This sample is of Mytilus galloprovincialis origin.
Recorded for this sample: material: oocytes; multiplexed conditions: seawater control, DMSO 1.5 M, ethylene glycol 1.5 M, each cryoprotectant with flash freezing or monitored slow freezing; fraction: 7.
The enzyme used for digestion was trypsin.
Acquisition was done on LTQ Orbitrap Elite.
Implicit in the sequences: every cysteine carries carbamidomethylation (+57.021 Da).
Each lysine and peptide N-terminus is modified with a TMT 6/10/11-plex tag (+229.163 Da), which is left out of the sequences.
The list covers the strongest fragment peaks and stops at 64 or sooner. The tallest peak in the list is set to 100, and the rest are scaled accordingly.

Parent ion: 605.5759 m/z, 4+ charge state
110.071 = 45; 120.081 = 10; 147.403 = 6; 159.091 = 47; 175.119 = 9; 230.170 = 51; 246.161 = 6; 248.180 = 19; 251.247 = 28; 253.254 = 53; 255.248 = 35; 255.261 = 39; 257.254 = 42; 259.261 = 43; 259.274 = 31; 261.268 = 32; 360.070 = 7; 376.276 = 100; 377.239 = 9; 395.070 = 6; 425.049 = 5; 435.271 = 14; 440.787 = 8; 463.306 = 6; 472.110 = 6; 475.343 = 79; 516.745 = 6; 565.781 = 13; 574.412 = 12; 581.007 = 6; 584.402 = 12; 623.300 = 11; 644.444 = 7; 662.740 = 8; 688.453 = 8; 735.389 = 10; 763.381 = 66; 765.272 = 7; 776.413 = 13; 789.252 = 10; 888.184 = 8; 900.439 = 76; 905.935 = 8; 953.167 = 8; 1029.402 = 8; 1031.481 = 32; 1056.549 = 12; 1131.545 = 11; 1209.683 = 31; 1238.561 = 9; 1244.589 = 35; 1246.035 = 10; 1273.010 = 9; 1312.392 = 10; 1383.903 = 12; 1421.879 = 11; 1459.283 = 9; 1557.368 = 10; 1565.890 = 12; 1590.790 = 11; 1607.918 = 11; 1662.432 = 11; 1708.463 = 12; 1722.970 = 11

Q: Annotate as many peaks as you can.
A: 376.276 [y1]; 475.343 [y2]; 574.412 [y3]; 688.453 [y4]; 377.239 [b1]; 763.381 [b4]; 900.439 [b5]; 1031.481 [b6]; 565.781 [b7++]; 1244.589 [b8]; 735.389 [a4]; 110.071 [immonium H]; 120.081 [immonium F]; 159.091 [immonium W]; 230.170 [cleaved tag]

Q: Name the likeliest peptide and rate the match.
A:
  FEQEHMVNWITSNVVK (confidence 99%)